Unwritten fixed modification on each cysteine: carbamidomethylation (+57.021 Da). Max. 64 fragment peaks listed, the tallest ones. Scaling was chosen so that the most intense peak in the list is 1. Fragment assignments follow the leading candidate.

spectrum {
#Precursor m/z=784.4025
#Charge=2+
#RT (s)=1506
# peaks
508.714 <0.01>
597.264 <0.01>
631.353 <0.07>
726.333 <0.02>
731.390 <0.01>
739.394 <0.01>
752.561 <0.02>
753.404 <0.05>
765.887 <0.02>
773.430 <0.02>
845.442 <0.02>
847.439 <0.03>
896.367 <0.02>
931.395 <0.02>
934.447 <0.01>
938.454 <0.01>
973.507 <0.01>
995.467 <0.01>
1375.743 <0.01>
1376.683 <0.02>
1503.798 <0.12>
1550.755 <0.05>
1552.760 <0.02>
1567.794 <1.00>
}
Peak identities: 631.353 y6, 845.442 y8 +VD, 973.507 y9 +Q, 1567.794 prec
Suggested sequence: KM[+15.9949]TFAQVDSIAQGR
Assignment confidence: possible
Other candidates: -
Precursor neutral mass: 1566.790 Da

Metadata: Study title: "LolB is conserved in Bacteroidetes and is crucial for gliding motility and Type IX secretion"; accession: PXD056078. The specimen is from Flavobacterium johnsoniae. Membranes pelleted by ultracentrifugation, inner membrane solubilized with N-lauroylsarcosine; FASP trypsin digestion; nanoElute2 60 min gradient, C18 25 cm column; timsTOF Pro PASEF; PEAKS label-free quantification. Peptides were produced with trypsin as the protease. Spectra were acquired on timsTOF Pro.